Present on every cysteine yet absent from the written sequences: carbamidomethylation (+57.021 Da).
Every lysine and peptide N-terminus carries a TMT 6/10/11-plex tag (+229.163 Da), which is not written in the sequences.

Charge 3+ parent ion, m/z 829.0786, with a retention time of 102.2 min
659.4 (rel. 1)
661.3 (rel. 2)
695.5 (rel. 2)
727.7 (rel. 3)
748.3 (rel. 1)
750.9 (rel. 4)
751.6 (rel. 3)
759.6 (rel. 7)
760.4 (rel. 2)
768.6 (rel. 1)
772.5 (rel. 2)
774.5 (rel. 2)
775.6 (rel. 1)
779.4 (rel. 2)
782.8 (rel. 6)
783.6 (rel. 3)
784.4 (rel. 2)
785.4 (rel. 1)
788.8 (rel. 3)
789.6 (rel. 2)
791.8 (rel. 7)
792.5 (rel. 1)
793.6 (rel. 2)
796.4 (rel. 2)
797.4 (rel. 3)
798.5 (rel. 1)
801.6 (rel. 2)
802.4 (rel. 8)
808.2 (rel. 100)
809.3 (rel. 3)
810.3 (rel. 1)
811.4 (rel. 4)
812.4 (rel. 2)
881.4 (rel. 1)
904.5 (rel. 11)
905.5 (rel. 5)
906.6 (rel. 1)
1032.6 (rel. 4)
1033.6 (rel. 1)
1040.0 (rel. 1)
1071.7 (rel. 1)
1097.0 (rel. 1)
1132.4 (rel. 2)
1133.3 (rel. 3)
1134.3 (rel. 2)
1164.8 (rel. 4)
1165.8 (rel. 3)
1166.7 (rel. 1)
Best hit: unidentified

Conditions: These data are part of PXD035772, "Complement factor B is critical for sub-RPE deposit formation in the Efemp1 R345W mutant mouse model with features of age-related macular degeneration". In terms of species, the sample is from Mus musculus. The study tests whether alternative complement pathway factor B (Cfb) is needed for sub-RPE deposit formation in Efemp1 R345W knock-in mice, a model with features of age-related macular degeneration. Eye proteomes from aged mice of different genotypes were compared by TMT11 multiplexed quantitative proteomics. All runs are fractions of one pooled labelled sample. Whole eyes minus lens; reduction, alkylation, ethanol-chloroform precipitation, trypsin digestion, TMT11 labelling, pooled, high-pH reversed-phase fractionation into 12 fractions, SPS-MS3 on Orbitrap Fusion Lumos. Protease: trypsin. Setup: Orbitrap Fusion Lumos, CID. Fragments were measured at unit resolution, so match them within 0.5 m/z.